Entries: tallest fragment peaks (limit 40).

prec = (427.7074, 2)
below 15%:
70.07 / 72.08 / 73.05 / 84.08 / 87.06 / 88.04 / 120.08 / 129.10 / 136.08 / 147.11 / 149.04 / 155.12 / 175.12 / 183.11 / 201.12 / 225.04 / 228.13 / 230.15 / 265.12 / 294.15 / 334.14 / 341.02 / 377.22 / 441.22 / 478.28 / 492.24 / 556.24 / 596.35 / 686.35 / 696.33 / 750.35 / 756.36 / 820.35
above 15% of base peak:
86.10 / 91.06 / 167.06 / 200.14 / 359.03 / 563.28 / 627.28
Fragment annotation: y1 at 147.11 | y2 at 294.15 | y3 at 441.22 | y4 at 556.24 | y5 at 627.28 | b2 at 228.13 | y1-H2O at 129.10 | y2-CH4SO at 230.15 | y3-CH4SO at 377.22 | y4-CH4SO at 492.24 | y5-CH4SO at 563.28 | a1 at 87.06 | a2 at 200.14 | ADF internal at 334.14 | imm. K-NH3 at 84.08 | imm. L/I at 86.10 | imm. D at 88.04 | imm. F at 120.08
Possible peptides:
- NLADFM[Oxidation]K (confidence 0.99)
PTMs: oxidation on M6
Molecular formula: C37H59N9O12S
Theoretical neutral mass: 853.4004 Da
Share of listed intensity explained: 47%
Bond coverage: 5 of 6
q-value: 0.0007
Organism: Pseudomonas aeruginosa
Precursor neutral mass: 853.400 Da
Order taken from the database: N1-L2

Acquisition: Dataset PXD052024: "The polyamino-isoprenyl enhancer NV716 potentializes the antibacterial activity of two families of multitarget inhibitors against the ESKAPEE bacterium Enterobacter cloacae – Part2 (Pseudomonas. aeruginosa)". Organism(s): Pseudomonas aeruginosa BWHPSA046. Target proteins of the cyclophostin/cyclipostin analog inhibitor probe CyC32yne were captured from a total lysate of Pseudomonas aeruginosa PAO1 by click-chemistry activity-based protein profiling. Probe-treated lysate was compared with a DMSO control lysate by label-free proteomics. Recorded for this sample: strain: PAO1; material: total cell lysate; extract: streptavidin enrichment of desthiobiotin-clicked proteins. The peptides come from proteins digested with trypsin. Instrument for these spectra: Q Exactive Plus. Fragments with a clear isotope pattern were recalculated as singly charged ions.